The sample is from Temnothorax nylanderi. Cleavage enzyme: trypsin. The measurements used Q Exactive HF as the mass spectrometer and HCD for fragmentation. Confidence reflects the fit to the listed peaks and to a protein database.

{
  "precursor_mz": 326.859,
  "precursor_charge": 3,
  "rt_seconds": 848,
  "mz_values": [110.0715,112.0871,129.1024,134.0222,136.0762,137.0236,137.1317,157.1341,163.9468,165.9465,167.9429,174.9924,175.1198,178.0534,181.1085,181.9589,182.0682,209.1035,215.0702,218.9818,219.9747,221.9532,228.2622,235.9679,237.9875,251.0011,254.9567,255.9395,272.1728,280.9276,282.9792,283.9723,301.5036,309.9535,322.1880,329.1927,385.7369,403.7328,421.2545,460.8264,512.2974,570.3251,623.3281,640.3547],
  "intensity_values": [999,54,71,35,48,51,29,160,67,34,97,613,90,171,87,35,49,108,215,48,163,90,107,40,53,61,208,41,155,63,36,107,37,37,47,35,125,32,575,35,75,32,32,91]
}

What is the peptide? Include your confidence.
HAIQTRPR
Match probability: 99%
Lower-ranked matches: n/a

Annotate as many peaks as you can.
110.0715 imm H; 112.0871 imm R-17; 175.1198 y1; 181.1085 a2; 209.1035 b2; 272.1728 y2; 322.1880 b3; 329.1927 y5^2; 385.7369 y6^2; 421.2545 y7^2; 512.2974 y4-17; 640.3547 y5-17

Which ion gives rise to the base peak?
The peak at m/z 110.0715 belongs to imm H, i.e. the immonium ion of histidine.

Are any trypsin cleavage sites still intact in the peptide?
Missed cleavages: none.

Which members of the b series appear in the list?
b2 and b3.

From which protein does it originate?
Cell adhesion molecule 2-like (LOC112463183, A0A6J1QWX1, Temnothorax curvispinosus), residues 36 to 43.